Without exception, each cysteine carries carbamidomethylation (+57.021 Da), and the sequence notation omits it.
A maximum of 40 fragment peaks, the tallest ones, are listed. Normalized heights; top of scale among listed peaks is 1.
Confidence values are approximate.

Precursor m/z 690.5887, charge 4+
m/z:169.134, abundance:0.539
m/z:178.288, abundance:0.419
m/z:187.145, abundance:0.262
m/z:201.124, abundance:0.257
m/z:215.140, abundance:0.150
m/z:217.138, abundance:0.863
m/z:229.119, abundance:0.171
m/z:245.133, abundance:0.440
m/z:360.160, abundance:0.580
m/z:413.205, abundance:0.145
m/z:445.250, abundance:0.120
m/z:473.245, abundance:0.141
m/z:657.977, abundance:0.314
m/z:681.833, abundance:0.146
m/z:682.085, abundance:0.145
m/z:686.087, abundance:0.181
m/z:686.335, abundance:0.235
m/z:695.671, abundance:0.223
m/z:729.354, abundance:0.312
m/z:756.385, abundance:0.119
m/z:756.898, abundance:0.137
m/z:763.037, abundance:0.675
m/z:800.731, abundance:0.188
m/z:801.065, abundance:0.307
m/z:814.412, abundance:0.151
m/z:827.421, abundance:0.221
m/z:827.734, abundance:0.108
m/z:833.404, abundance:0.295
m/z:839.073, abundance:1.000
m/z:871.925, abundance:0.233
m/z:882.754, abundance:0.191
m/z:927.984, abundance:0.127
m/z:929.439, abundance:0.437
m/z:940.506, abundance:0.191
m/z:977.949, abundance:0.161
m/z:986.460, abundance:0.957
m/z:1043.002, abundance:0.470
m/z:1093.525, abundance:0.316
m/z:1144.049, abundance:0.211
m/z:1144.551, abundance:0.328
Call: LMDLTTLNDDDTDEKVIALCHQAK
Match confidence: very strong
Also possible: n/a
Mods: only the fixed ones
Chemical formula: C115H191N31O43S2
Monoisotopic mass: 2758.3153 Da
Precursor mass error: +3.7 ppm
Cleavages seen: 14 of 23
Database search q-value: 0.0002
Protein: Deoxyribose-phosphate aldolase (deoC, Q8XB36)
Organism: Escherichia coli
Residues whose order the peaks leave open: T12-V16, L19-K24
Ion assignments: internal LT-CO at 187.15, y2-NH3 at 201.12, internal LT at 215.14, a2 at 217.14, internal DL at 229.12, b2 at 245.13, b3 at 360.16, a4 at 445.25, b4 at 473.25, y17³⁺ at 657.98, precursor-H2O⁴⁺ at 686.09, precursor-NH3⁴⁺ at 686.34, y18³⁺ at 695.67, y19³⁺ at 729.35, y6 at 756.39, y13²⁺ at 756.90, y20³⁺ at 763.04, y21³⁺ at 800.73, y21³⁺ iso1 at 801.07, y14²⁺ at 814.41, y7 at 827.42, y22³⁺ at 839.07, y15²⁺ at 871.93, y23³⁺ at 882.75, y16²⁺ at 929.44, y8 at 940.51, y17-NH3²⁺ at 977.95, y17²⁺ at 986.46, y18²⁺ at 1043.00, y19²⁺ at 1093.53, y20²⁺ at 1144.05, y20²⁺ iso1 at 1144.55

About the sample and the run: Origin (species): Escherichia coli. Sample conditions: fraction: peptide SEC fraction 8. Enzyme used for proteolysis: trypsin. Measured on Orbitrap Fusion Lumos (HCD).